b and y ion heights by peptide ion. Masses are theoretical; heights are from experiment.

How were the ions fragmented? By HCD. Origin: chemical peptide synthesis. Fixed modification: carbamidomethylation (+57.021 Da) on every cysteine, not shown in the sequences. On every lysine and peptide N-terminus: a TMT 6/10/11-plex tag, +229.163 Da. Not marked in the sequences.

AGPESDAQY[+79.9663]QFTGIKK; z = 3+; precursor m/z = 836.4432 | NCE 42
120.081	25	immonium F
301.207	62	b1
358.229	54	b2
367.270	9	y2++
376.276	56	y1
423.812	6	y3++
452.323	21	y4++
455.282	3	b3
502.847	15	y5++
584.324	40	b4
640.411	5	y7++
671.356	14	b5
733.534	28	y2
786.383	100	b6
857.420	28	b7
903.639	22	y4
985.479	30	b8
1004.687	21	y5
1151.755	15	y6
1228.508	6	b9
1279.814	6	y7
1356.567	3	b10

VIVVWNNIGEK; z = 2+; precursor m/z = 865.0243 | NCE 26
329.239	63	b1
376.276	33	y1
442.323	63	b2
505.318	11	y2
541.391	89	b3
562.340	52	y3
640.460	100	b4
675.424	15	y4
789.467	22	y5
826.539	33	b5
903.510	48	y6
940.582	19	b6
1054.625	15	b7
1089.589	93	y7
1167.709	22	b8
1188.657	59	y8
1224.730	4	b9
1287.726	44	y9
1353.773	15	b10
1400.810	41	y10

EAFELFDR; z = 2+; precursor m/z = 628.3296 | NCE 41
175.119	100	y1
290.146	7	y2
359.213	30	b1
430.250	33	b2
437.214	5	y3
550.298	17	y4
577.318	30	b3
706.361	55	b4
819.445	12	b5
826.409	3	y6
897.446	11	y7
966.513	1	b6
1081.540	5	b7

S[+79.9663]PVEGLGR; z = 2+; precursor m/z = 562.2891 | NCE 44
175.119	81	y1
232.140	12	y2
345.224	6	y3
397.169	51	b1
402.246	100	y4
494.221	8	b2
531.289	28	y5
593.290	8	b3
630.357	19	y6
722.332	4	b4
727.410	92	y7
779.354	6	b5

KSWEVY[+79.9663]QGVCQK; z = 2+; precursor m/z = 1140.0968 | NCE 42
376.276	90	y1
504.334	38	y2
587.428	100	b1
664.365	65	y3
666.344	5	b6++
674.460	39	b2
730.373	3	b7++
758.884	4	b8++
763.433	12	y4
820.455	29	y5
860.539	21	b3
948.513	11	y6
989.582	64	b4
1088.651	22	b5
1191.543	3	y7
1290.611	2	y8
1331.680	4	b6

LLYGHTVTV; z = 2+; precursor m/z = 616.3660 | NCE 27
110.071	3	immonium H
219.134	11	y2
318.202	2	y3
343.254	2	b1
407.245	27	b5++
419.250	2	y4
456.338	2	b2
457.768	100	b6++
507.303	50	b7++
556.309	1	y5
557.827	41	b8++
619.402	2	b3
676.423	5	b4
813.482	6	b5
914.530	3	b6
1013.598	1	b7

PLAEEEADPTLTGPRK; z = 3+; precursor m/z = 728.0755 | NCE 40
315.218	2	y3++
327.223	2	b1
343.729	3	y4++
376.276	14	y1
394.253	2	y5++
440.307	17	b2
450.795	2	y6++
501.319	1	y7++
511.344	13	b3
549.845	100	y8++
607.359	1	y9++
640.387	15	b4
642.877	2	y10++
686.451	4	y4
707.399	2	y11++
769.429	14	b5
771.920	2	y12++
787.499	5	y5
836.441	2	y13++
871.960	3	y14++
898.472	14	b6
900.583	3	y6
969.509	7	b7
1001.630	2	y7
1084.536	44	b8
1098.683	35	y8
1213.710	3	y9
1282.636	2	b10
1284.747	3	y10
1413.790	2	y11
1542.833	2	y12
1671.875	2	y13
1742.912	1	y14